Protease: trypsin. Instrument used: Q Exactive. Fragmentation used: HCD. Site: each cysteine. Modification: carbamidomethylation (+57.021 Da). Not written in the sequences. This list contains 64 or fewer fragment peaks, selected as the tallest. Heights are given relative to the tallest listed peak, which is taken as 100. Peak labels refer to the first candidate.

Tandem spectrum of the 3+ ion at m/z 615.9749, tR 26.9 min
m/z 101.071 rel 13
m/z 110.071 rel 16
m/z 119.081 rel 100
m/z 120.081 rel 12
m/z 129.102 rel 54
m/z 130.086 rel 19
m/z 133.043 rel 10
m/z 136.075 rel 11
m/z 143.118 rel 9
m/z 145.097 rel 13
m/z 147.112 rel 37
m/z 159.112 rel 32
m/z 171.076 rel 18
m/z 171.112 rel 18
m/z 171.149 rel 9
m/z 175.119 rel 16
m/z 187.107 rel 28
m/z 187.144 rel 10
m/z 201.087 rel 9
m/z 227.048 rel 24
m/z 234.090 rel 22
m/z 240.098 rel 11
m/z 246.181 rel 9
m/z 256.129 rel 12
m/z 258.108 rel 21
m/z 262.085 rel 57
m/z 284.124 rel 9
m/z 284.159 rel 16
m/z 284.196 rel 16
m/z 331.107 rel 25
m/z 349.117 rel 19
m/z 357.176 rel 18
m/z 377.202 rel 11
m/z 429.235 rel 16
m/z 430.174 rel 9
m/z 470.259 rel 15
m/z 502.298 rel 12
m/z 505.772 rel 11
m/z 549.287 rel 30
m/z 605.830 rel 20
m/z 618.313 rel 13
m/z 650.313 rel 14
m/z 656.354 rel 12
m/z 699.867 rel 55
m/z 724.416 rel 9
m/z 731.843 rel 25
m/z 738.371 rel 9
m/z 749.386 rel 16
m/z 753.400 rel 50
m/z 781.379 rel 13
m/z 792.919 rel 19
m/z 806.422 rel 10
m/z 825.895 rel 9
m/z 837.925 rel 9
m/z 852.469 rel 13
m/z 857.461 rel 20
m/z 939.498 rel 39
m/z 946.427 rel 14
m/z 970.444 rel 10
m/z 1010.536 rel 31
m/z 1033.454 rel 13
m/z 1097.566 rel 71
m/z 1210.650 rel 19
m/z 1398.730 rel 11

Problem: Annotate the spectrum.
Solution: y(1) = 147.112, y(2) = 246.181, y(5) = 502.298, y(7) = 753.400, y(7)^2+ = 377.202, y(8) = 852.469, y(9) = 939.498, y(10) = 1010.536, y(10)^2+ = 505.772, y(11) = 1097.566, y(11)^2+ = 549.287, y(12) = 1210.650, y(12)^2+ = 605.830, y(13)^2+ = 656.354, y(14) = 1398.730, y(14)^2+ = 699.867, y(16)^2+ = 792.919, b(2) = 262.085, b(3) = 349.117, y(1)-H2O = 129.102, y(1)-NH3 = 130.086, b(3)-H2O = 331.107, b(4)-H2O = 430.174, a(2) = 234.090, internal SV-CO = 159.112, internal SV = 187.107, immonium Q = 101.071, immonium H = 110.071, immonium C(cam) = 133.043

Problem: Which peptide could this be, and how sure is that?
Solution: TCSVSTLSASVHNGAQVK
Estimated probability: 0.99
Other contenders: none close

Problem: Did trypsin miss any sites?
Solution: Missed cleavages: none.

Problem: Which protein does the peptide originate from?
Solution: Protein TANC1 (TANC1, Q9C0D5), residues 1784 to 1801.

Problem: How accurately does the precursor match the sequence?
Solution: A theoretical m/z of 615.9756 puts the error at -1.2 ppm.

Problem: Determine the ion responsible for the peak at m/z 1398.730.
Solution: m/z: 1398.730 | Ion: y(14) | Description: the last 14 residues (STLSASVHNGAQVK), charge 1+